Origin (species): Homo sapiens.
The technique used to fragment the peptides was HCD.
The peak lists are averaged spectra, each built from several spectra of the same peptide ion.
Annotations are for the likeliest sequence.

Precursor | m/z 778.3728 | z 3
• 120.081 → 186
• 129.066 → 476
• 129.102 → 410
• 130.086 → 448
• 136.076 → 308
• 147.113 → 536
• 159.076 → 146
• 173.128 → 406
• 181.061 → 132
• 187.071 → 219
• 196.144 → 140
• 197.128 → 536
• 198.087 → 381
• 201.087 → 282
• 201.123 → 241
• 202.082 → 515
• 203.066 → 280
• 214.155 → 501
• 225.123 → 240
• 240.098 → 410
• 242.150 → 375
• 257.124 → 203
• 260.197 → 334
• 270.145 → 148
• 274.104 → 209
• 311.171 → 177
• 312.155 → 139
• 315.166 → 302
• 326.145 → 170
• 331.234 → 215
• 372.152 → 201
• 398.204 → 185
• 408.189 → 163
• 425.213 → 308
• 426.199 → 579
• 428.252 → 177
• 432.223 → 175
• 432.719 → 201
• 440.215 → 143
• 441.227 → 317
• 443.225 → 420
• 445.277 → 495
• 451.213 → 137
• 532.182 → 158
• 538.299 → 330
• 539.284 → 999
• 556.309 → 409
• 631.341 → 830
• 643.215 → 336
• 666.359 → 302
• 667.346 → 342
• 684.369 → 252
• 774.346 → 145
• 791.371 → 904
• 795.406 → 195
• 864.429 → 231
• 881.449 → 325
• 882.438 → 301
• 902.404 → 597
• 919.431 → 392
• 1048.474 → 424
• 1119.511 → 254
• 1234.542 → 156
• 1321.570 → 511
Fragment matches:
- 147.113: y1 +K
- 260.197: y2 +L
- 331.234: y3 +A
- 445.277: y4 +N
- 631.341: y6 +GE
- 791.371: y7 +C(cam)
- 919.431: y8 +Q
- 1048.474: y9 +E
- 1119.511: y10 +A
- 1234.542: y11 +D
- 1321.570: y12 +S
- 242.150: b2 +QI
- 443.225: b4 +SN
- 556.309: b5 +L
- 684.369: b6 +Q
- 129.102: y1-H2O
- 130.086: y1-NH3
- 428.252: y4-NH3
- 774.346: y7-NH3
- 902.404: y8-NH3
- 451.213: y8-H2O++
- 225.123: b2-NH3
- 311.171: b3-H2O
- 312.155: b3-NH3
- 425.213: b4-H2O
- 426.199: b4-NH3
- 538.299: b5-H2O
- 539.284: b5-NH3
- 666.359: b6-H2O
- 667.346: b6-NH3
- 795.406: b7-NH3
- 881.449: b8-H2O
- 882.438: b8-NH3
- 214.155: a2
- 159.076: int(DA-CO)
- 173.128: int(IS-CO)
- 187.071: int(DA)
- 201.087: int(AE)
- 201.123: int(IS)
- 202.082: int(SN)
- 203.066: int(SD)
- 257.124: int(QQ)
- 274.104: int(SDA)
- 315.166: int(ISN)
- 372.152: int(GENA)
Interpretation: QISNLQQSISDAEQC(cam)GENALK - high, 99%
Chemical formula: C94H157N29O38S | Calculated monoisotopic mass: 2332.0965 Da | Share of listed intensity explained: 77%